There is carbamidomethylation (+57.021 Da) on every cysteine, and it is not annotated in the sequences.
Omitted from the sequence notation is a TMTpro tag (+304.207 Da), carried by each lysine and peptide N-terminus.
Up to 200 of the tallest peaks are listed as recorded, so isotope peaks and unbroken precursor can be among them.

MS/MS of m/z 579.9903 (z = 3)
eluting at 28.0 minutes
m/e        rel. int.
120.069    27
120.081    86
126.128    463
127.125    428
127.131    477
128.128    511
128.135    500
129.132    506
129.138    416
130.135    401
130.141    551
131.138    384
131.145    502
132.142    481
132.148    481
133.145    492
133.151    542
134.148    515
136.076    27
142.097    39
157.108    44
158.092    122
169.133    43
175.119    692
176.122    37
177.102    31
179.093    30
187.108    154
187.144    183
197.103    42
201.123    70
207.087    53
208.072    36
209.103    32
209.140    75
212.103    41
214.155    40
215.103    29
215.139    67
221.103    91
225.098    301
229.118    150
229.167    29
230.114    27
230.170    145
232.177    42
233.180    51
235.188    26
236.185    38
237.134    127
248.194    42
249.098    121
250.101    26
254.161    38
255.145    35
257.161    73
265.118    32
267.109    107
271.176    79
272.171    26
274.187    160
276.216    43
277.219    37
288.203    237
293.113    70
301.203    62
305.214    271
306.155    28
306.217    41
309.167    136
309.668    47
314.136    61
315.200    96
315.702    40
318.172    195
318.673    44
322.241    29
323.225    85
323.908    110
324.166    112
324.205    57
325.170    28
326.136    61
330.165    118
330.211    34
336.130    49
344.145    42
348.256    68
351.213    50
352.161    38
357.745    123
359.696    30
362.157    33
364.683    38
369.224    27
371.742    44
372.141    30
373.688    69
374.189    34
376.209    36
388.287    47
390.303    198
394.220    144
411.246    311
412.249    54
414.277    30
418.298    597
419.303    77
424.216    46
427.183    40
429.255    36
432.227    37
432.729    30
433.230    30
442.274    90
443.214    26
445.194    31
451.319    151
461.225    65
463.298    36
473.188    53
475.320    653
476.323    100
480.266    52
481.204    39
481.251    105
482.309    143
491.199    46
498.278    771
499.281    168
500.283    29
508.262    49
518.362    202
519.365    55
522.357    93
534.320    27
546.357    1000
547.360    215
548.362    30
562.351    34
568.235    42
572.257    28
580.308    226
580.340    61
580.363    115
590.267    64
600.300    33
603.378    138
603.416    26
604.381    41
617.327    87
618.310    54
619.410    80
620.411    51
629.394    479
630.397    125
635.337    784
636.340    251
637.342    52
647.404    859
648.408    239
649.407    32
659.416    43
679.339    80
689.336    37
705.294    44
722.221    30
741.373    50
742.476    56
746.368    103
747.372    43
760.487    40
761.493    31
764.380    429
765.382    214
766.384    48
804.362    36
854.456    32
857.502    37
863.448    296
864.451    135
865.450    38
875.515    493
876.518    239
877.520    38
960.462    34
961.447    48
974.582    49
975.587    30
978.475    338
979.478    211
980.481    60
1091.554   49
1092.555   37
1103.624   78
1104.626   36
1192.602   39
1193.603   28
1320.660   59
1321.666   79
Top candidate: LGATIDVEHSHVR [confident]
Molecular formula: C69[13C]7H125N21[15N]2O23
Monoisotopic mass: 1736.9494 Da
Precursor mass error: -0.2 ppm
Matched intensity: 83%
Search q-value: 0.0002
Annotation: {"175.119": "y1", "274.187": "y2", "411.246": "y3", "498.278": "y4", "635.337": "y5", "318.172": "y5²⁺", "764.380": "y6", "863.448": "y7", "432.227": "y7²⁺", "978.475": "y8", "1091.554": "y9", "1192.602": "y10", "1320.660": "y12", "418.298": "b1", "475.320": "b2", "546.357": "b3", "647.404": "b4", "760.487": "b5", "875.515": "b6", "974.582": "b7", "1103.624": "b8", "157.108": "y1-H2O", "158.092": "y1-NH3", "257.161": "y2-NH3", "394.220": "y3-NH3", "480.266": "y4-H2O", "481.251": "y4-NH3", "617.327": "y5-H2O", "618.310": "y5-NH3", "309.167": "y5-H2O²⁺", "746.368": "y6-H2O", "373.688": "y6-H2O²⁺", "960.462": "y8-H2O", "961.447": "y8-NH3", "629.394": "b4-H2O", "742.476": "b5-H2O", "857.502": "b6-H2O", "390.303": "a1", "518.362": "a3", "619.410": "a4", "187.108": "int(DV-CO)", "187.144": "int(TI-CO)", "197.103": "int(HS-CO)", "201.123": "int(ID-CO)", "207.087": "int(HS-H2O)", "209.140": "int(HV-CO)", "212.103": "int(GAT-H2O)", "215.103": "int(DV)", "215.139": "int(TI)", "225.098": "int(HS)", "229.118": "int(ID)", "230.114": "int(GAT)", "237.134": "int(HV)", "249.098": "int(EH-H2O)", "267.109": "int(EH)", "306.155": "int(SHV-H2O)", "324.166": "int(SHV)", "326.136": "int(DVE-H2O)", "330.165": "int(TID)", "344.145": "int(DVE)", "362.157": "int(HSH)", "461.225": "int(HSHV)", "481.204": "int(DVEH)", "491.199": "int(EHSH)", "305.214": "intact tag", "126.128": "reporter ion", "127.125": "reporter ion", "127.131": "reporter ion", "128.128": "reporter ion", "128.135": "reporter ion", "129.132": "reporter ion", "129.138": "reporter ion", "130.135": "reporter ion", "130.141": "reporter ion", "131.138": "reporter ion", "131.145": "reporter ion", "132.142": "reporter ion", "132.148": "reporter ion", "133.145": "reporter ion", "133.151": "reporter ion", "134.148": "reporter ion", "176.122": "y1 isotope", "250.101": "int(EH-H2O) isotope", "306.217": "intact tag isotope", "309.668": "y5-H2O²⁺ isotope", "318.673": "y5²⁺ isotope", "325.170": "int(SHV) isotope", "374.189": "y6-H2O²⁺ isotope", "412.249": "y3 isotope", "419.303": "b1 isotope", "432.729": "y7²⁺ isotope", "433.230": "y7²⁺ 2nd isotope", "476.323": "b2 isotope", "499.281": "y4 isotope", "500.283": "y4 2nd isotope", "519.365": "a3 isotope", "547.360": "b3 isotope", "548.362": "b3 2nd isotope", "620.411": "a4 isotope", "630.397": "b4-H2O isotope", "636.340": "y5 isotope", "637.342": "y5 2nd isotope", "648.408": "b4 isotope", "649.407": "b4 2nd isotope", "747.372": "y6-H2O isotope", "761.493": "b5 isotope", "765.382": "y6 isotope", "766.384": "y6 2nd isotope", "864.451": "y7 isotope", "865.450": "y7 2nd isotope", "876.518": "b6 isotope", "877.520": "b6 2nd isotope", "975.587": "b7 isotope", "979.478": "y8 isotope", "980.481": "y8 2nd isotope", "1092.555": "y9 isotope", "1104.626": "b8 isotope", "1193.603": "y10 isotope", "1321.666": "y12 isotope"}

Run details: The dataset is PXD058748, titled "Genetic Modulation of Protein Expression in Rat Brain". Source organism: Rattus norvegicus. Sample conditions: material: whole brain. The sample was digested using trypsin. The peptide ions were fragmented by HCD; the mass spectrometer was Orbitrap Fusion.